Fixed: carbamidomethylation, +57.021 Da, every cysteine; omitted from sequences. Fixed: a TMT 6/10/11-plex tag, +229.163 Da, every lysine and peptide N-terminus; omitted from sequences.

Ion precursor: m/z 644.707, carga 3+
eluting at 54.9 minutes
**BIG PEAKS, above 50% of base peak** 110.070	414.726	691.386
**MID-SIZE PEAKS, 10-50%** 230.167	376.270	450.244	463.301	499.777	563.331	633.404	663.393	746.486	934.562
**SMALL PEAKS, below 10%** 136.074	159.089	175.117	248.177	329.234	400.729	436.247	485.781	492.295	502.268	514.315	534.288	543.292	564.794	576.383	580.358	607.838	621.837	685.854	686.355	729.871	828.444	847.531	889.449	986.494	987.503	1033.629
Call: VYAQHAVSTLGISK
Probability correct: 0.99
Modifications: only the fixed ones
Molecular formula: C82[13C]8H148N20[15N]2O24
Calculated mass: 1931.1246 Da
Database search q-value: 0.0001
Protein: Inactive hydroxysteroid dehydrogenase-like protein 1 (Hsdl1, Q8BTX9)
Residues: 274-287
Protein's organism: Mus musculus
Neutral mass: 1931.099 Da
Peak labels:
  110.07 Imm-H
  136.07 Imm-Y
  230.17 intact tag
  329.23 b1+
  376.27 y1+
  414.73 b5++
  450.24 b6++
  463.30 y2+
  492.30 b2+
  499.78 b7++
  534.29 b8-H2O++
  543.29 b8++
  563.33 b3+
  576.38 y3+
  633.40 y4+
  663.39 a4+
  691.39 b4+
  746.49 y5+
  828.44 b5+
  847.53 y6+
  934.56 y7+
  1033.63 y8+

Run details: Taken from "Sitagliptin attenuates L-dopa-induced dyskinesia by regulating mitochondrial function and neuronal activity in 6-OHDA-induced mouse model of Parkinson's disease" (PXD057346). The material is from Mus musculus. The sample: run type: fraction series; material: striatum; mixed conditions: vehicle + L-dopa and sitagliptin + L-dopa; fraction: fraction 01. The digestion used trypsin. Spectra were recorded on Orbitrap Exploris 240 using HCD fragmentation.